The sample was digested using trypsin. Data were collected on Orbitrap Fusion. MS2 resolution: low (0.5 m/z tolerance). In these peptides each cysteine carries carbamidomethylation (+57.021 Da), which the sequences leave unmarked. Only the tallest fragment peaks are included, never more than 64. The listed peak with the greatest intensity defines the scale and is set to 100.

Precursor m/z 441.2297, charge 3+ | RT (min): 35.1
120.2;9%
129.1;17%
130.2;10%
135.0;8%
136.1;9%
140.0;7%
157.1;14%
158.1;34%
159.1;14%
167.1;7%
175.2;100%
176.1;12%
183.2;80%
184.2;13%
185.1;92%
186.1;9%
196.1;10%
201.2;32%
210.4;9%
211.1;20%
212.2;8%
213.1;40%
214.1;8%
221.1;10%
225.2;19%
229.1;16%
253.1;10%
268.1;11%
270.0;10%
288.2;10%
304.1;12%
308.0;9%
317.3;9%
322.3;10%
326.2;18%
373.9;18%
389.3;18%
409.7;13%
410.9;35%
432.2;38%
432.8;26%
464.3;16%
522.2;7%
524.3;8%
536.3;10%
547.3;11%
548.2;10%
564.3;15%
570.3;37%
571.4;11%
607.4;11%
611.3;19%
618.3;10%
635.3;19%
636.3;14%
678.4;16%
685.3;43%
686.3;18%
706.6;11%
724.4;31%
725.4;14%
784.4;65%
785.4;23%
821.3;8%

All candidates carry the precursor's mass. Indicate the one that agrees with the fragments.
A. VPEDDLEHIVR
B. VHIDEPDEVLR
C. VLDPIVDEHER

C, that is, VLDPIVDEHER.

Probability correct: 0.99
Assigned peaks:
175.2,y1
304.1,y2
570.3,y4
685.3,y5
784.4,y6
213.1,b2
158.1,y1-NH3
185.1,a2
571.4,y4 isotope
686.3,y5 isotope
785.4,y6 isotope